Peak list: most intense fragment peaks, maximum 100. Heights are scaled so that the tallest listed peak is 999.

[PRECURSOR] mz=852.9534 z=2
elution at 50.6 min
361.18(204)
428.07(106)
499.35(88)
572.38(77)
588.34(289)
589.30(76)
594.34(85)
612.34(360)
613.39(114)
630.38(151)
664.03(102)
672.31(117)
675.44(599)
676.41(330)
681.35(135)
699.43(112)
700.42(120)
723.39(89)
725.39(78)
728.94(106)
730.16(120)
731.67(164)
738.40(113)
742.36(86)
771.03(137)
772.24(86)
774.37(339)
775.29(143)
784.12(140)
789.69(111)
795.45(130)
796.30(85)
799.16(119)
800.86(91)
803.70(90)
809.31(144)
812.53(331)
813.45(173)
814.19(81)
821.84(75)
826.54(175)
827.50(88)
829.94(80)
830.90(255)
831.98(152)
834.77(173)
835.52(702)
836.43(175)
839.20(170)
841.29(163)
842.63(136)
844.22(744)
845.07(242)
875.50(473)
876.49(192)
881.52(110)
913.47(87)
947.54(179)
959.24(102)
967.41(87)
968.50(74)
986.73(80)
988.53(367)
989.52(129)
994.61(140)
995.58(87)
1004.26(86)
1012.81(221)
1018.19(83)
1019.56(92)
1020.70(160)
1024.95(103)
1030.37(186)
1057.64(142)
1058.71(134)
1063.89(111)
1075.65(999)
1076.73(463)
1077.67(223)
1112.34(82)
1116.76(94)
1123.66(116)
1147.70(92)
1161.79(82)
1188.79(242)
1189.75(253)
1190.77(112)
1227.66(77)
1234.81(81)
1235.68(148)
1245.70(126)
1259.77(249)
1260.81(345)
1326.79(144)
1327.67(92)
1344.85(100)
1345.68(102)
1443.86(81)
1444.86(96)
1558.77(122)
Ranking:
- TGEGTALSLTVSGAVVDK | 0.99
Elemental formula: C72H125N19O28
Theoretical neutral mass: 1703.8941 Da
Precursor mass error: -1.1 ppm
Bond coverage: 12 of 17
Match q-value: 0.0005
Measured neutral mass: 1703.892 Da
Stretches of unproven order: T1-T5, G13-A14
Annotation:
mz,ion
1075.65,y11
844.22,prec-H2O++
675.44,y7
875.50,y9
1076.73,y11 isotope
988.53,y10
612.34,b7-H2O
774.37,y8
812.53,b9-H2O
676.41,y7 isotope
588.34,y6
1259.77,y13
1188.79,y12
361.18,y3
876.49,y9 isotope
1030.37,b11
813.45,b9-H2O isotope
630.38,b7
1326.79,b15-H2O
775.29,y8 isotope
1057.64,y11-H2O
989.52,y10 isotope
1245.70,b14
1558.77,b17
613.39,b7-H2O isotope
699.43,b8-H2O
428.07,b5-H2O
1345.68,b15 isotope
1344.85,b15
1327.67,b15-H2O isotope
499.35,b6-H2O
913.47,b10-H2O
1443.86,b16
1227.66,b14-H2O
589.30,y6 isotope

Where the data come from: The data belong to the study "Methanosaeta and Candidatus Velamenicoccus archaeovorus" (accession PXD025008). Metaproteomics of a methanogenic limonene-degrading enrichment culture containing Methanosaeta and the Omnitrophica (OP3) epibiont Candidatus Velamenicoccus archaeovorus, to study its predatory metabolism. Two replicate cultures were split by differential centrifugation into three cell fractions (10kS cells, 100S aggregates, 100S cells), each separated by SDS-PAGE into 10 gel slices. Sample conditions: run type: fraction series; organism: Methanosaeta and Candidatus Velamenicoccus archaeovorus (enrichment culture); material: cells; medium: methanogenic medium with limonene as carbon source; fraction: gel slice 02. Enzymatic digestion was performed using trypsin. Which instrument and fragmentation? LTQ Orbitrap Velos and CID. Low-resolution MS/MS; allow 0.5 m/z on fragment masses.